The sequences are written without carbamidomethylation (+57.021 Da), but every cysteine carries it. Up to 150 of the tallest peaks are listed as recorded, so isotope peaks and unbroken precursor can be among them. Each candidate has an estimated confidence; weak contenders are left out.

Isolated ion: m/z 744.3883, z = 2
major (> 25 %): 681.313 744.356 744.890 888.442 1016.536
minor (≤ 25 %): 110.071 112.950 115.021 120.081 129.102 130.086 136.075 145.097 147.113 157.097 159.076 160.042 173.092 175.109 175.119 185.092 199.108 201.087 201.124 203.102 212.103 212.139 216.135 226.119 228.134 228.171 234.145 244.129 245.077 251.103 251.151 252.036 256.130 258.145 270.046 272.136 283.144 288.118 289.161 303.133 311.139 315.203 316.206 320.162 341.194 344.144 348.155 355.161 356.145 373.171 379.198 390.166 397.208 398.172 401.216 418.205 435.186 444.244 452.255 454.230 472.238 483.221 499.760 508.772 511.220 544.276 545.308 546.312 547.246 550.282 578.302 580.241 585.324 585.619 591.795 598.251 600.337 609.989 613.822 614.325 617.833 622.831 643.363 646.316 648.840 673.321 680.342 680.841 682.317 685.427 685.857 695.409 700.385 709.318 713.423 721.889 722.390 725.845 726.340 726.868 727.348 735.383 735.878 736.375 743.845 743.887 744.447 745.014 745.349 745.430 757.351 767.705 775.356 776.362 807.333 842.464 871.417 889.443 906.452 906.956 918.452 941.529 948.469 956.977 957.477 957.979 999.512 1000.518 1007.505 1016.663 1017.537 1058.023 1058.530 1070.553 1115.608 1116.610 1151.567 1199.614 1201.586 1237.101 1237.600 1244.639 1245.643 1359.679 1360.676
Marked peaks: 175.119: y_1, 289.161: y_2, 418.205: y_3, 547.246: y_4, 646.316: y_5, 775.356: y_6, 888.442: y_7, 1016.536: y_8, 508.772: y_8^2, 1115.608: y_9, 1244.639: y_10, 622.831: y_10^2, 1359.679: y_11, 680.342: y_11^2, 244.129: b_2, 373.171: b_3, 472.238: b_4, 600.337: b_5, 713.423: b_6, 842.464: b_7, 941.529: b_8, 1199.614: b_10, 272.136: y_2-NH3, 757.351: y_6-H2O, 871.417: y_7-NH3, 999.512: y_8-NH3, 613.822: y_10-H2O^2, 226.119: b_2-H2O, 355.161: b_3-H2O, 356.145: b_3-NH3, 454.230: b_4-H2O, 695.409: b_6-H2O, 591.795: b_10-NH3^2, 216.135: a_2, 444.244: a_4, 685.427: a_6, 735.383: prec-H2O^2, 228.171: VK internal, 245.077: DE internal, 344.144: DEV internal, 614.325: y_10-H2O^2+i, 680.841: y_11^2+i, 735.878: prec-H2O^2+i, 736.375: prec-H2O^2+2i, 776.362: y_6+i, 889.443: y_7+i, 1000.518: y_8-NH3+i, 1017.537: y_8+i, 1116.610: y_9+i, 1245.643: y_10+i, 1360.676: y_11+i
Interpretation: KDEVKIEVEENR (99%)
Modified residues: none; Formula: C62H106N18O24; Matched intensity: 33%; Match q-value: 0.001; Precursor neutral mass: 1486.762 Da; Order not shown by the fragments: none

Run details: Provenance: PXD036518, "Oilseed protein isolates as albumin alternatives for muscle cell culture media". Experimental condition: organism: Brassica napus; material: rapeseed protein isolate; extract: alkaline extraction, acid precipitation, soluble at pH 7.2, ultrafiltration 3 kDa. Protein cleavage by trypsin. Spectra were acquired by HCD fragmentation; the instrument was Orbitrap Exploris 480.